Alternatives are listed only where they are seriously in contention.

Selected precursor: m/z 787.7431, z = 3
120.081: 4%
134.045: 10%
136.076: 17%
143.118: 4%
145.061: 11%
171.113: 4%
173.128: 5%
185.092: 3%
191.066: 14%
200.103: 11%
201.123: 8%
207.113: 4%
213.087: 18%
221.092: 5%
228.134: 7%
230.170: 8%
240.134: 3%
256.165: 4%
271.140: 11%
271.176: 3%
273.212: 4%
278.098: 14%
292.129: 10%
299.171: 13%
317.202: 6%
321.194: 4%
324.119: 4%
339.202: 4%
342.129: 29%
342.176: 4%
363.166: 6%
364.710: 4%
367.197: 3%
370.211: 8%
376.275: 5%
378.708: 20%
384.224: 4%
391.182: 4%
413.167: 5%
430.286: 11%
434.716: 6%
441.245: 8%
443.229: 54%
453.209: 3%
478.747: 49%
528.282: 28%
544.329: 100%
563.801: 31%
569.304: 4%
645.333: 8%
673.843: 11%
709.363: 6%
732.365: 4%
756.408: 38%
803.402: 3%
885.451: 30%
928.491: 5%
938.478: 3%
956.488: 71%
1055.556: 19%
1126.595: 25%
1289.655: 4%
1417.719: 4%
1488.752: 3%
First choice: [+229.1629]-SINPDEAVAYGAAVQAAILSGD [99%]
Chemical formula: C100[13C]4H166N25[15N]O36 | Precursor mass error: +0.5 ppm | Share of listed intensity explained: 67% | Bond coverage: 15 of 21 | Protein's organism: Homo sapiens | Observed mass: 2360.207 Da | Stretches of unproven order: P4-D5, G11-A12, V14-I18
Interpreted peaks:
mz,ion
544.329,b3
956.488,b7
756.408,b5
885.451,b6
342.129,int PDE
1126.595,b9
1055.556,b8
213.087,int PD
136.076,Y immonium
191.066,y2
278.098,y3
299.171,int AVQ
271.140,int QAA
430.286,b2
145.061,int SG
200.103,int QA
134.045,y1
292.129,int AYG
201.123,int LS
370.211,int AAVQ
230.170,tag ion
228.134,int IN
317.202,b1
363.166,int AYGA
173.128,int LS-CO
413.167,int PDEA
221.092,int YG
928.491,a7
171.113,int AV
256.165,int AAI
384.224,int QAAI
1417.719,b12
143.118,int AV-CO
324.119,int PDE-H2O
1289.655,b10
391.182,y4
1488.752,b13
938.478,b7-H2O
185.092,int PD-CO

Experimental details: Sample organism: Homo sapiens. Experimental condition: material: lung tissue; clinical group: never-smoker lung adenocarcinoma without EGFR or ALK alteration; extract: tryptic peptides, high-pH reversed-phase fraction, global proteome; fraction: 12. Cleavage enzyme: trypsin. Spectra were recorded on Q Exactive using HCD fragmentation.